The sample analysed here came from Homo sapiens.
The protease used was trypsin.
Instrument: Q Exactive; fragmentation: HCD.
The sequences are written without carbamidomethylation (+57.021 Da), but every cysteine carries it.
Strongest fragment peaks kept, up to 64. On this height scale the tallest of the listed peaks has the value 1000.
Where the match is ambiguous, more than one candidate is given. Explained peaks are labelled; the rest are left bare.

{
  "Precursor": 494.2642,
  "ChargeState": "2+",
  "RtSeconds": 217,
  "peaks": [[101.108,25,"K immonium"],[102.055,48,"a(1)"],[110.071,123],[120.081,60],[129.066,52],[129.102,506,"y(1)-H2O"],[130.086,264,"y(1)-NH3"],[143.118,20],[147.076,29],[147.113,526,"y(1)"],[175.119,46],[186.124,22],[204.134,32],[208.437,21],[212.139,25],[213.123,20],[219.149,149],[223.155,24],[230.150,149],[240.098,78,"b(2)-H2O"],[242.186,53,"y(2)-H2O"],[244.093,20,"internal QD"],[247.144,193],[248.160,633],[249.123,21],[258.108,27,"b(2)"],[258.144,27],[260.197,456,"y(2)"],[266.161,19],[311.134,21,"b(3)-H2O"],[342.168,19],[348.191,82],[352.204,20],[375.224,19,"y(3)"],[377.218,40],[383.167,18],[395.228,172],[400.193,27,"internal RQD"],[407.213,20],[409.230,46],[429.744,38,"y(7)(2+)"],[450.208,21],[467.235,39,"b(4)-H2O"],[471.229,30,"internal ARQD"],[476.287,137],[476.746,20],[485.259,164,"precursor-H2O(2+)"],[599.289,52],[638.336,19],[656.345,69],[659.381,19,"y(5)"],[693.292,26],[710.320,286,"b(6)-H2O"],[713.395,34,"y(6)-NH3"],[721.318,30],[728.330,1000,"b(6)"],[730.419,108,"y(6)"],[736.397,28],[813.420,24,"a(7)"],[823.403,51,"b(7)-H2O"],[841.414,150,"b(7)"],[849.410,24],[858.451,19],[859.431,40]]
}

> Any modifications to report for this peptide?
No, none.

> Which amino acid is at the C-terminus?
The residue is lysine (K).

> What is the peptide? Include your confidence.
EQARQDLK [firm]

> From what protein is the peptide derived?
Kinesin-1 heavy chain (KIF5B, P33176), residues 776 to 783.

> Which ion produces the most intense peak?
Ion: b(6). m/z: 728.330. Corresponds to the first 6 residues (EQARQD), charge 1+.